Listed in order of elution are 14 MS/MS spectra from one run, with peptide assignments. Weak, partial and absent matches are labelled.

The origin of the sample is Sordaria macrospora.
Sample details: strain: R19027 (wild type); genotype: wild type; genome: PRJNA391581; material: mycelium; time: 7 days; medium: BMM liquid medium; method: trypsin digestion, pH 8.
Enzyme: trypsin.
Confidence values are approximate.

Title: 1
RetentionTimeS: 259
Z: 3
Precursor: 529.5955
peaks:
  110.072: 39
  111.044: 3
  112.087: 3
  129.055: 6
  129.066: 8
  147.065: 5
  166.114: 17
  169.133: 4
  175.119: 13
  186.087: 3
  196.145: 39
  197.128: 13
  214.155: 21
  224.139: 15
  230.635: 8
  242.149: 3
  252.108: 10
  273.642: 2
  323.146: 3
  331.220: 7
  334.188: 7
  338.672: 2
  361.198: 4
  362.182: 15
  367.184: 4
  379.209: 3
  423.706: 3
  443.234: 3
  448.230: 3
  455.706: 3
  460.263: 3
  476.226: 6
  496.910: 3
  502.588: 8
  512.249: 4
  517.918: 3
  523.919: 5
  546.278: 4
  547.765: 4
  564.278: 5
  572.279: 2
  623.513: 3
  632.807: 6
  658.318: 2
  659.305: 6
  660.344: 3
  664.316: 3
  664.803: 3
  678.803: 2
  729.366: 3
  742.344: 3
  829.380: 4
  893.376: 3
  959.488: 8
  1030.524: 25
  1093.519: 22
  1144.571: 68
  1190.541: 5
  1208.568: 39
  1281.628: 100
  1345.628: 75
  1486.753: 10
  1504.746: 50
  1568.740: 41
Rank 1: QIHNALSM[Oxidation]SEERR
Est. probability: 0.99
Close rivals: none in contention
Matched intensity: 67%
Species: Sordaria macrospora
Peak labels: y1+ +R = 175.119; y2+ +R = 331.220; y2++ = 166.114; y3+ +E = 460.263; y3++ = 230.635; y5++ +SE = 338.672; y7++ +SM[Oxidation] = 455.706; y8++ +L = 512.249; y9++ +A = 547.765; y10+ +N = 1208.568; y11+ +H = 1345.628; b2+ +QI = 242.149; b3+ +H = 379.209; y3-NH3+ = 443.234; y4-NH3+ = 572.279; y5-NH3+ = 659.305; y7-NH3+ = 893.376; y7-CH4SO++ = 423.706; y8-CH4SO+ = 959.488; y9-CH4SO+ = 1030.524; y10-CH4SO+ = 1144.571; y11-CH4SO+ = 1281.628; y11-H2O++ = 664.316; y11-NH3++ = 664.803; b2-H2O+ = 224.139; b3-H2O+ = 361.198; b3-NH3+ = 362.182; b4-NH3+ = 476.226; b5-H2O+ = 546.278; b5-H2O++ = 273.642; b6-NH3+ = 660.344; a2+ = 214.155; precursor-NH3+++ = 523.919; int NA = 186.087; int HN = 252.108; int HNA = 323.146; immonium H = 110.072; immonium R-NH3 = 112.087

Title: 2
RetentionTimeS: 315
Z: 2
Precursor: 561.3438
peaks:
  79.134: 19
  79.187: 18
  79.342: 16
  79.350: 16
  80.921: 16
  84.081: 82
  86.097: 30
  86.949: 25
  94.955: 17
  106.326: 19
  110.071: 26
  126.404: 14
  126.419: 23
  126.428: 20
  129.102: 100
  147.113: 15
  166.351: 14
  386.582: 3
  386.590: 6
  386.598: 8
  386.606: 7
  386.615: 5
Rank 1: KLAHALNVQK
Est. probability: 0.60
Close rivals: none in contention
Peak labels: y1+ +K = 147.113; y1-H2O+ = 129.102; immonium K-NH3 = 84.081; immonium L/I = 86.097; immonium H = 110.071

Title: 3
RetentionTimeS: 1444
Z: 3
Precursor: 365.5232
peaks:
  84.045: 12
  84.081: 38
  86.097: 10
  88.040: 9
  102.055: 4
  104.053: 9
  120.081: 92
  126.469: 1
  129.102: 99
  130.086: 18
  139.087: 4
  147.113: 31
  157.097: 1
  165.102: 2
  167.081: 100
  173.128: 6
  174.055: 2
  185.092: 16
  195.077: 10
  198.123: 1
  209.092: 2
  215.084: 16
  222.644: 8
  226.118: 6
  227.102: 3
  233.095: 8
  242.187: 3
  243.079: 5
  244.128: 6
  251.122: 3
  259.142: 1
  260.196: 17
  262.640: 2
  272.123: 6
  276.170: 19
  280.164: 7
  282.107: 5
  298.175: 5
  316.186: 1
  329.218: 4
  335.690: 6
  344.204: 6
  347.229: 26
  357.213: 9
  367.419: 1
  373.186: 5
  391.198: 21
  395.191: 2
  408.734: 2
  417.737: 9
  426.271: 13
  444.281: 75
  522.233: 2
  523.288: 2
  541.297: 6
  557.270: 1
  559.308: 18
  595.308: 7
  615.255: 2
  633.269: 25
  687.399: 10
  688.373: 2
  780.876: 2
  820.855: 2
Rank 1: EMFKDPSLK
Est. probability: 0.99
Close rivals: none in contention
Matched intensity: 87%
Species: Sordaria macrospora
Peak labels: y1+ +K = 147.113; y2+ +L = 260.196; y3+ +S = 347.229; y4+ +P = 444.281; y4++ = 222.644; y5+ +D = 559.308; y6+ +K = 687.399; y6++ = 344.204; y7++ +F = 417.737; y1-H2O+ = 129.102; y1-NH3+ = 130.086; y2-H2O+ = 242.187; y3-H2O+ = 329.218; y4-H2O+ = 426.271; y5-H2O+ = 541.297; y6-NH3++ = 335.690; y7-H2O++ = 408.734; b2-H2O+ = 243.079; b5-H2O+ = 633.269; a1+ = 102.055; a2+ = 233.095; int PS-CO = 157.097; int PS-H2O = 167.081; int PS = 185.092; int KD = 244.128; int FK = 276.170; int PSL-H2O = 280.164; int PSL = 298.175; int FKD = 391.198; immonium E-H2O = 84.045; immonium K-NH3 = 84.081; immonium L/I = 86.097; immonium D = 88.040; immonium M = 104.053; immonium F = 120.081

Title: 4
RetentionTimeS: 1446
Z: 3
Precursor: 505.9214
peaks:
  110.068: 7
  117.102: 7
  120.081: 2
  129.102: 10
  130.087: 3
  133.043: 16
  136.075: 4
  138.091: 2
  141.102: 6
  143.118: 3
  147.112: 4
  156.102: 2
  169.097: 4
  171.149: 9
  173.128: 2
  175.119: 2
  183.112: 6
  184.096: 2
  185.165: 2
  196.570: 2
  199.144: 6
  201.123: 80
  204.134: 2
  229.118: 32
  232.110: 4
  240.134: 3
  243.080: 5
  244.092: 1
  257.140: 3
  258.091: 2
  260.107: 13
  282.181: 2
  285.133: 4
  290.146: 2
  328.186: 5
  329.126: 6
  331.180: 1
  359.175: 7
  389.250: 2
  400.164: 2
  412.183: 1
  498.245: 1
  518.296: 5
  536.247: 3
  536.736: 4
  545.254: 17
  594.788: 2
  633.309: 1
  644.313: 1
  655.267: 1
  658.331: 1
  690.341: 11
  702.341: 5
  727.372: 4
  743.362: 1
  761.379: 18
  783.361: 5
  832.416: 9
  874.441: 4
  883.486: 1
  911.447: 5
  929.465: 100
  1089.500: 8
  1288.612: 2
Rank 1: DLVVC[Carbamidomethyl]PAAGDENKK
Est. probability: 0.99
Close rivals: none in contention
Matched intensity: 82%
Species: Sordaria macrospora
Peak labels: y1+ +K = 147.112; y3+ +NK = 389.250; y4+ +E = 518.296; y6+ +GD = 690.341; y7+ +A = 761.379; y8+ +A = 832.416; y9+ +P = 929.465; y10+ +C[Carbamidomethyl] = 1089.500; y10++ = 545.254; y11++ +V = 594.788; y12++ +V = 644.313; b2+ +DL = 229.118; b3+ +V = 328.186; y1-H2O+ = 129.102; y1-NH3+ = 130.087; y7-H2O+ = 743.362; y9-H2O+ = 911.447; y10-H2O++ = 536.247; y10-NH3++ = 536.736; a2+ = 201.123; int PA-CO = 141.102; int PA = 169.097; int VV-CO = 171.149; int VV = 199.144; int VC[Carbamidomethyl]-CO = 232.110; int PAA = 240.134; int EN = 244.092; int C[Carbamidomethyl]P = 258.091; int VC[Carbamidomethyl] = 260.107; int C[Carbamidomethyl]PA = 329.126; int VVC[Carbamidomethyl] = 359.175; int C[Carbamidomethyl]PAA = 400.164; int PAAGD = 412.183; immonium C(cam) = 133.043

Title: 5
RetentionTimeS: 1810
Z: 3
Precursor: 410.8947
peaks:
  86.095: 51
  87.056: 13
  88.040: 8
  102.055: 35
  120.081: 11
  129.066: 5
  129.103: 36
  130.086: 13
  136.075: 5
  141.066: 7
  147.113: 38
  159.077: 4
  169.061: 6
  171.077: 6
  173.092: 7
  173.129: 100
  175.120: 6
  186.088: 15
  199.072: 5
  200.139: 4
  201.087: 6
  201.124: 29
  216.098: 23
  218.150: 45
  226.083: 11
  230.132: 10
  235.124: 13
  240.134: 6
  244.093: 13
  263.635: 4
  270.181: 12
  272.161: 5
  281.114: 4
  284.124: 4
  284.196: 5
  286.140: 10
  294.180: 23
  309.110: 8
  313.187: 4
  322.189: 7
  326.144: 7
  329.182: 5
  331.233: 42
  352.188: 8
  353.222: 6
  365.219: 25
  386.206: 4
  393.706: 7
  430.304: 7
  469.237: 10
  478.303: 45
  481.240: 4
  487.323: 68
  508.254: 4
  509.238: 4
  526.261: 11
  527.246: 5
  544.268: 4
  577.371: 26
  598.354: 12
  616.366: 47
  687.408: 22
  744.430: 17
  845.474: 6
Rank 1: SIANTGAEGVLAK
Est. probability: 0.99
Close rivals: none in contention
Matched intensity: 71%
Species: Sordaria macrospora
Peak labels: y1+ +K = 147.113; y2+ +A = 218.150; y3+ +L = 331.233; y4+ +V = 430.304; y5+ +G = 487.323; y6+ +E = 616.366; y7+ +A = 687.408; y8+ +G = 744.430; y9+ +T = 845.474; b2+ +SI = 201.124; b3+ +A = 272.161; b4+ +N = 386.206; b6+ +TG = 544.268; y1-H2O+ = 129.103; y1-NH3+ = 130.086; y2-H2O+ = 200.139; y6-H2O+ = 598.354; b5-H2O+ = 469.237; b6-H2O+ = 526.261; b6-NH3+ = 527.246; a2+ = 173.129; int GA = 129.066; int TG-H2O = 141.066; int TG = 159.077; int AE-CO = 173.092; int AN = 186.088; int AE = 201.087; int NT = 216.098; int GVL = 270.181; int VLA = 284.196; int EGV = 286.140; immonium L/I = 86.095; immonium N = 87.056; immonium E = 102.055

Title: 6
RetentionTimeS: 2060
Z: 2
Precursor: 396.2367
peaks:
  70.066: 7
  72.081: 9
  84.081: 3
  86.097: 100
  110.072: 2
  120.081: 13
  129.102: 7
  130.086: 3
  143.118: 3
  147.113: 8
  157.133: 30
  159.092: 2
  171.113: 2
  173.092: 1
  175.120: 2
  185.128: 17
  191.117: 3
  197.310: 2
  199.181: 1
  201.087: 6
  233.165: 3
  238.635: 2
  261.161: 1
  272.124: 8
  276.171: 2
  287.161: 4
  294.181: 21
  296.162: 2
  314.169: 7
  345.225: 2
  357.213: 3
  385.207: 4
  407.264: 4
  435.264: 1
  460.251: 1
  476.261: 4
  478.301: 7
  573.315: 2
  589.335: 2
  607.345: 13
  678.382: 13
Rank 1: LAEAIFK
Est. probability: 0.99
Close rivals: none in contention
Matched intensity: 85%
Species: Sordaria macrospora
Peak labels: y1+ +K = 147.113; y2+ +F = 294.181; y3+ +I = 407.264; y4+ +A = 478.301; y5+ +E = 607.345; y6+ +A = 678.382; b2+ +LA = 185.128; b3+ +E = 314.169; b4+ +A = 385.207; y1-H2O+ = 129.102; y1-NH3+ = 130.086; y2-H2O+ = 276.171; y5-H2O+ = 589.335; b3-H2O+ = 296.162; a2+ = 157.133; a4+ = 357.213; int AE-CO = 173.092; int AE = 201.087; int IF-CO = 233.165; int IF = 261.161; int AEA = 272.124; immonium K-NH3 = 84.081; immonium L/I = 86.097; immonium F = 120.081

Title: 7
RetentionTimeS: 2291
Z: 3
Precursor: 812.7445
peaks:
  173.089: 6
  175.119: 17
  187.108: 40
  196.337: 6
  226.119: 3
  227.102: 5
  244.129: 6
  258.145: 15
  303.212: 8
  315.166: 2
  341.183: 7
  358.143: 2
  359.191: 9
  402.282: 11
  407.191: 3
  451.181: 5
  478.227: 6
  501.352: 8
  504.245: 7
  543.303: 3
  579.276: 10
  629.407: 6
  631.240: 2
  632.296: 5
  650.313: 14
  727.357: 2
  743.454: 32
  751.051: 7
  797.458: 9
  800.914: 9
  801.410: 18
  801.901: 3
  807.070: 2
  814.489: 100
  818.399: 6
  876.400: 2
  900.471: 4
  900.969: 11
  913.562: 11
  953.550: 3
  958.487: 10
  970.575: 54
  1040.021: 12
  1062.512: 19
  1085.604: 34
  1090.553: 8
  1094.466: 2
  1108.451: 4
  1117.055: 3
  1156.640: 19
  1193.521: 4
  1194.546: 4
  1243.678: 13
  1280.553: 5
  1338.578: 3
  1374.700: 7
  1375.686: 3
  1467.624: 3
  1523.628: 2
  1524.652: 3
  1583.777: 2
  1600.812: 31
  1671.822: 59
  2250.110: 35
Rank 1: SVATYDKAPEMSADGVANQVVKR
Est. probability: 0.99
Close rivals: none in contention
Matched intensity: 80%
Species: Sordaria macrospora
Peak labels: y1+ +R = 175.119; y2+ +K = 303.212; y3+ +V = 402.282; y4+ +V = 501.352; y5+ +Q = 629.407; y6+ +N = 743.454; y7+ +A = 814.489; y8+ +V = 913.562; y9+ +G = 970.575; y10+ +D = 1085.604; y10++ = 543.303; y11+ +A = 1156.640; y12+ +S = 1243.678; y13+ +M = 1374.700; y15+ +PE = 1600.812; y15++ = 800.914; y16+ +A = 1671.822; y17++ +K = 900.471; y21+ = 2250.110; b2+ +SV = 187.108; b3+ +A = 258.145; b4+ +T = 359.191; b10+ = 1062.512; y7-NH3+ = 797.458; y9-NH3+ = 953.550; y15-NH3+ = 1583.777; y21-NH3++ = 1117.055; b4-H2O+ = 341.183; b5-H2O+ = 504.245; b8-H2O+ = 818.399; precursor-NH3+++ = 807.070; int PE = 227.102; int DK = 244.129; int DKA = 315.166; int PEM = 358.143; int YDK = 407.191; int ATYD = 451.181; int YDKA = 478.227; int PEMSAD = 631.240

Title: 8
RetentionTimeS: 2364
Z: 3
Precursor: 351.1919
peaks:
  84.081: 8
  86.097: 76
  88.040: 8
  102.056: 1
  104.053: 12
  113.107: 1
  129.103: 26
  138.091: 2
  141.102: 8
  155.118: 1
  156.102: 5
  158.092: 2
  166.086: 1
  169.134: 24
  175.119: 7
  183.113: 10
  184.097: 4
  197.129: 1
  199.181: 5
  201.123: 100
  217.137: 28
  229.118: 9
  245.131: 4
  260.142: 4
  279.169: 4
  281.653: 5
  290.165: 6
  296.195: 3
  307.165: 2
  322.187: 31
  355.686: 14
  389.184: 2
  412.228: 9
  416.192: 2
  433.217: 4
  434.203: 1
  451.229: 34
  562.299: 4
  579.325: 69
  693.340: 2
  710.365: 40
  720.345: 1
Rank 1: DLIMKEFR
Est. probability: 0.99
Close rivals: none in contention
Matched intensity: 83%
Species: Sordaria macrospora
Peak labels: y1+ +R = 175.119; y2+ +F = 322.187; y3+ +E = 451.229; y4+ +K = 579.325; y4++ = 290.165; y5+ +M = 710.365; y5++ = 355.686; y6++ +I = 412.228; b2+ +DL = 229.118; y1-NH3+ = 158.092; y3-H2O+ = 433.217; y3-NH3+ = 434.203; y4-NH3+ = 562.299; y4-NH3++ = 281.653; y5-NH3+ = 693.340; a1+ = 88.040; a2+ = 201.123; int IM-CO = 217.137; int IM = 245.131; int MK = 260.142; int MKE = 389.184; immonium K-NH3 = 84.081; immonium L/I = 86.097; immonium E = 102.056; immonium M = 104.053

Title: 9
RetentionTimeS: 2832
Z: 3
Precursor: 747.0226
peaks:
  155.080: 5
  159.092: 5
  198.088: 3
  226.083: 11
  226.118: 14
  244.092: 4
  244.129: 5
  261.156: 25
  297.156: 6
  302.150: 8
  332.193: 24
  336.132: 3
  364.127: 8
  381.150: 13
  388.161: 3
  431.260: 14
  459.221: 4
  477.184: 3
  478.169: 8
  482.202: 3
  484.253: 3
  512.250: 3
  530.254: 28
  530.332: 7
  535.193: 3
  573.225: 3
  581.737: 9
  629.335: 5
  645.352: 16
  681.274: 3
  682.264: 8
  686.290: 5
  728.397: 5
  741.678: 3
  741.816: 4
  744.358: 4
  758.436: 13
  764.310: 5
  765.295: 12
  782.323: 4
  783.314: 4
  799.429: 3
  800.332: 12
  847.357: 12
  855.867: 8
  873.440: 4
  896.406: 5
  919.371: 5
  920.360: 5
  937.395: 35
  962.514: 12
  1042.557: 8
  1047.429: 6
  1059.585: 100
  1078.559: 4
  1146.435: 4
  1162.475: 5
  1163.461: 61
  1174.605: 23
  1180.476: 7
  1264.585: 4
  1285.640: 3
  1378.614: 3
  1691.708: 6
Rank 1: QDHNGFTHQDPGFLDVVANK
Est. probability: 0.99
Close rivals: none in contention
Matched intensity: 76%
Species: Sordaria macrospora
Peak labels: y2+ +NK = 261.156; y3+ +A = 332.193; y4+ +V = 431.260; y5+ +V = 530.332; y6+ +D = 645.352; y7+ +L = 758.436; y9+ +GF = 962.514; y10+ +P = 1059.585; y11+ +D = 1174.605; b2+ +QD = 244.092; b3+ +H = 381.150; b7+ = 800.332; b8+ +H = 937.395; b10+ +QD = 1180.476; y2-NH3+ = 244.129; y10-NH3+ = 1042.557; y12-NH3+ = 1285.640; b2-H2O+ = 226.083; b3-NH3+ = 364.127; b4-H2O+ = 477.184; b4-NH3+ = 478.169; b5-NH3+ = 535.193; b6-H2O+ = 681.274; b6-NH3+ = 682.264; b7-H2O+ = 782.323; b7-NH3+ = 783.314; b8-H2O+ = 919.371; b8-NH3+ = 920.360; b9-H2O+ = 1047.429; b10-H2O+ = 1162.475; b10-NH3+ = 1163.461; b10-H2O++ = 581.737; b15-H2O+ = 1691.708; b16-NH3++ = 896.406; int PG = 155.080; int PGF = 302.150; int THQD = 482.202

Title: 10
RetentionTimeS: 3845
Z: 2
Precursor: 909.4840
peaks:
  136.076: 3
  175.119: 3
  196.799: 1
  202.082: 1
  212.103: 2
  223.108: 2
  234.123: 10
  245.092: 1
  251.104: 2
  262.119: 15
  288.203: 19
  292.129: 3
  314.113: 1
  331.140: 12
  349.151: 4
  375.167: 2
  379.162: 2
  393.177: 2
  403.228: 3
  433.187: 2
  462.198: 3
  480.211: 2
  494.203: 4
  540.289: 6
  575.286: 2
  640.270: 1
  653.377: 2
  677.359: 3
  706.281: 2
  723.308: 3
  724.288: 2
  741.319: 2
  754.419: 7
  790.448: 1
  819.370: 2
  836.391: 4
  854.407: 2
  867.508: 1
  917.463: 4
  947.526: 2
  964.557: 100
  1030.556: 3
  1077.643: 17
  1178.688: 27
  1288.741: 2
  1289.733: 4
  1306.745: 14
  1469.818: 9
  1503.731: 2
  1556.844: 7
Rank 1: NFSYQTLPITIHDIR
Est. probability: 0.99
Close rivals: none in contention
Matched intensity: 92%
Species: Sordaria macrospora
Peak labels: y1+ +R = 175.119; y2+ +I = 288.203; y3+ +D = 403.228; y4+ +H = 540.289; y5+ +I = 653.377; y6+ +T = 754.419; y7+ +I = 867.508; y8+ +P = 964.557; y9+ +L = 1077.643; y10+ +T = 1178.688; y11+ +Q = 1306.745; y12+ +Y = 1469.818; y13+ +S = 1556.844; b2+ +NF = 262.119; b3+ +S = 349.151; b5+ +YQ = 640.270; b6+ +T = 741.319; b7+ +L = 854.407; y8-NH3+ = 947.526; y11-H2O+ = 1288.741; y11-NH3+ = 1289.733; b2-NH3+ = 245.092; b3-H2O+ = 331.140; b4-H2O+ = 494.203; b6-H2O+ = 723.308; b6-NH3+ = 724.288; b7-H2O+ = 836.391; a2+ = 234.123; int SY-CO = 223.108; int SY = 251.104; int YQ = 292.129; int YQT-H2O = 375.167; int SYQ = 379.162; int YQT = 393.177; int SYQT = 480.211; int PITIHD = 677.359; immonium Y = 136.076

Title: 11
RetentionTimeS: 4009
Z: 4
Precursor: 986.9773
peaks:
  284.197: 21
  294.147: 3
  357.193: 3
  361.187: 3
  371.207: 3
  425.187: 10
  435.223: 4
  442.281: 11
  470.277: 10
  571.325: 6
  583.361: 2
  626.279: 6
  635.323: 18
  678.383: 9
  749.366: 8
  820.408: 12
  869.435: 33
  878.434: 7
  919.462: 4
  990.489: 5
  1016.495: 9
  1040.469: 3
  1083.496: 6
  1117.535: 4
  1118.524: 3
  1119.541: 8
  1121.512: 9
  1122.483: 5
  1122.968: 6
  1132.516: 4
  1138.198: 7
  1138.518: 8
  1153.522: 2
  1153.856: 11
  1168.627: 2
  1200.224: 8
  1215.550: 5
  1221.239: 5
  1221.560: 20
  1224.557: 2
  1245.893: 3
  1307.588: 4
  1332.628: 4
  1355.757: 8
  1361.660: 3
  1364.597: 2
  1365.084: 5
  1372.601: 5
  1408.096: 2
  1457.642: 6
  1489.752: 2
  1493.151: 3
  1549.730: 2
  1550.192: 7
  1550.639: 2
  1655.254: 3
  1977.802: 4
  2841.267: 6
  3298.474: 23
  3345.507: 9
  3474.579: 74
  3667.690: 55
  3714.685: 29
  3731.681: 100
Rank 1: IVAWLDENQQATREEYEDHQKELEAVANPIMM[Oxidation]K
Est. probability: 0.80
Close rivals: IVAWLDENQQATREEYEDHQKELEAVANPIM[Oxidation]MK (prob. 0.10)
The doubt is over which residue is modified.
Species: Sordaria macrospora
Peak labels for the first candidate: y2+ +M[Oxidation]K = 294.147; y3+ +M = 425.187; y5+ +PI = 635.323; y6+ +N = 749.366; y7+ +A = 820.408; y8+ +V = 919.462; y10+ +EA = 1119.541; y12+ +EL = 1361.660; y13+ +K = 1489.752; y28+++ = 1121.512; y30+++ +WL = 1221.239; b3+ +IVA = 284.197; b4+ +W = 470.277; b5+ +L = 583.361; y3-CH4SO+ = 361.187; y5-CH4SO+ = 571.325; y15-NH3++ = 869.435; y28-NH3+ = 3345.507; y31-H2O+ = 3714.685; a4+ = 442.281; int VAW = 357.193; int AWL = 371.207

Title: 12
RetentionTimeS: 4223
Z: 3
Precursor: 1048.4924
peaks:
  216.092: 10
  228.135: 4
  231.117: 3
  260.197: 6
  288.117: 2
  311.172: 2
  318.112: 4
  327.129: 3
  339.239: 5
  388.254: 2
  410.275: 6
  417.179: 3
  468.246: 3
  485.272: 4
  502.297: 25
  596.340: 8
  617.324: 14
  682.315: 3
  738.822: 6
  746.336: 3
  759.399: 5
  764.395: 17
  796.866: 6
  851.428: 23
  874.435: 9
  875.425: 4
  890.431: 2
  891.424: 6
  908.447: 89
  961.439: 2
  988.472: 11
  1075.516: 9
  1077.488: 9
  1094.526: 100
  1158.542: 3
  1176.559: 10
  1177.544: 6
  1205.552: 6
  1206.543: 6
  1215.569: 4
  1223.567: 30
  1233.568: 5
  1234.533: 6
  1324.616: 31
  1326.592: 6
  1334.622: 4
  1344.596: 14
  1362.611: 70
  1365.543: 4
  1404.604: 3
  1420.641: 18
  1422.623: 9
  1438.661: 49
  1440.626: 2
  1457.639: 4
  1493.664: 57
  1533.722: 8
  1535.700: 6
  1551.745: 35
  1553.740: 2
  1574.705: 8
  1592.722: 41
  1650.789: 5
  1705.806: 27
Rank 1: KPLAGEYDNSTGEMVINTEWGSFDNQLK
Est. probability: 0.99
Close rivals: none in contention
Matched intensity: 91%
Species: Sordaria macrospora
Peak labels: y2+ +LK = 260.197; y3+ +Q = 388.254; y4+ +N = 502.297; y5+ +D = 617.324; y6+ +F = 764.395; y7+ +S = 851.428; y8+ +G = 908.447; y9+ +W = 1094.526; y10+ +E = 1223.567; y11+ +T = 1324.616; y12+ +N = 1438.661; y13+ +I = 1551.745; y15++ +MV = 891.424; b3+ +KPL = 339.239; b4+ +A = 410.275; b6+ +GE = 596.340; b7+ +Y = 759.399; b8+ +D = 874.435; b9+ +N = 988.472; b10+ +S = 1075.516; b11+ +T = 1176.559; b12+ +G = 1233.568; b13+ +E = 1362.611; b14+ +M = 1493.664; b15+ +V = 1592.722; b15++ = 796.866; b16+ +I = 1705.806; y4-NH3+ = 485.272; y8-H2O+ = 890.431; y9-NH3+ = 1077.488; y10-H2O+ = 1205.552; y10-NH3+ = 1206.543; y12-H2O+ = 1420.641; y13-H2O+ = 1533.722; b11-H2O+ = 1158.542; b12-H2O+ = 1215.569; b13-H2O+ = 1344.596; b14-NH3++ = 738.822; b15-H2O+ = 1574.705; a13+ = 1334.622; int IN = 228.135; int MV = 231.117; int TGE = 288.117; int GEM = 318.112; int TEW = 417.179; int PLAGE = 468.246

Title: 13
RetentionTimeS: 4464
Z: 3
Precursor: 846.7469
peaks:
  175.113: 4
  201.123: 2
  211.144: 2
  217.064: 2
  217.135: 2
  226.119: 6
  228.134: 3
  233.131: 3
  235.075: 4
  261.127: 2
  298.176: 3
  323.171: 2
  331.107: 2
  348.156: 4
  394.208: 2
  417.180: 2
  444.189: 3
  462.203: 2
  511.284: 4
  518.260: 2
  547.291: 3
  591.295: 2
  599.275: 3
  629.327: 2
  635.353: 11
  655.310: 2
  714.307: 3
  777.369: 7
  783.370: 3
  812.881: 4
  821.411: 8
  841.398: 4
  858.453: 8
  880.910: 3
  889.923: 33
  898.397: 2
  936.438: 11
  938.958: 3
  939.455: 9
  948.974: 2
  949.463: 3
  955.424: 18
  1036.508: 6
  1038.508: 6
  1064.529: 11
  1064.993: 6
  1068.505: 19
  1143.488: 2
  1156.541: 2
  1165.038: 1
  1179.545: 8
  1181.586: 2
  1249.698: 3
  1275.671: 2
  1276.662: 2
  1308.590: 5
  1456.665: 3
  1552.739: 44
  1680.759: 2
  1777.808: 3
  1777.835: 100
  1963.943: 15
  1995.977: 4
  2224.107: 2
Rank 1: GGLSM[Oxidation]LSVPGAPFEDKDADEALFR
Est. probability: 0.99
Close rivals: none in contention
Matched intensity: 60%
Species: Sordaria macrospora
Peak labels: y5+ = 635.353; y7+ +AD = 821.411; y8+ +D = 936.438; y9+ +K = 1064.529; y10+ +D = 1179.545; y11+ +E = 1308.590; y13+ +PF = 1552.739; y15+ +GA = 1680.759; y16+ +P = 1777.835; y17++ +V = 938.958; y18+ +S = 1963.943; b3+ +GGL = 228.134; b5+ +SM[Oxidation] = 462.203; b9+ = 858.453; y16-NH3++ = 880.910; b5-H2O+ = 444.189; b6-CH4SO+ = 511.284; b15-H2O+ = 1456.665; int LS = 201.123; int SM[Oxidation]-H2O = 217.064; int PGA = 226.119; int M[Oxidation]L-CO = 233.131; int SM[Oxidation] = 235.075; int M[Oxidation]L = 261.127; int PGAP = 323.171; int LSM[Oxidation] = 348.156

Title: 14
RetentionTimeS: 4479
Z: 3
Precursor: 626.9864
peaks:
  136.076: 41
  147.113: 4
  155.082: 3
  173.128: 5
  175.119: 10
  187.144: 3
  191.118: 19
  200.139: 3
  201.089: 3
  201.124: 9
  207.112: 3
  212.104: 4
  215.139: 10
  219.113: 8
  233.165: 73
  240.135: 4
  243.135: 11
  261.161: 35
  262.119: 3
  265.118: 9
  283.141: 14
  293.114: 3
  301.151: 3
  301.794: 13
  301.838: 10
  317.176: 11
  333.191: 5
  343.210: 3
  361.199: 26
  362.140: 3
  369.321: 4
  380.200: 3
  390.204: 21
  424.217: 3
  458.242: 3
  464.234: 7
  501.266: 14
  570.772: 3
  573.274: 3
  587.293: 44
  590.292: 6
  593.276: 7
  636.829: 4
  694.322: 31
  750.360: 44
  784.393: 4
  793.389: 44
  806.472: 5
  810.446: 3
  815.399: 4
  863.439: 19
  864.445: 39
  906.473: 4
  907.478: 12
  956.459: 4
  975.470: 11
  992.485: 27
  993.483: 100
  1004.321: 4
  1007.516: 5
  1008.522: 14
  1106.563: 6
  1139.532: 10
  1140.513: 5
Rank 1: FAGTVNPGQTLVTEMWK
Est. probability: 0.99
Close rivals: none in contention
Matched intensity: 17%
Species: Sordaria macrospora
Peak labels: y1+ +K = 147.113; y2+ +W = 333.191; y3+ +M = 464.234; y4+ +E = 593.276; y5+ +T = 694.322; y6+ +V = 793.389; y7+ +L = 906.473; y8+ +T = 1007.516; b2+ +FA = 219.113; b6+ = 590.292; b5-H2O+ = 458.242; a2+ = 191.118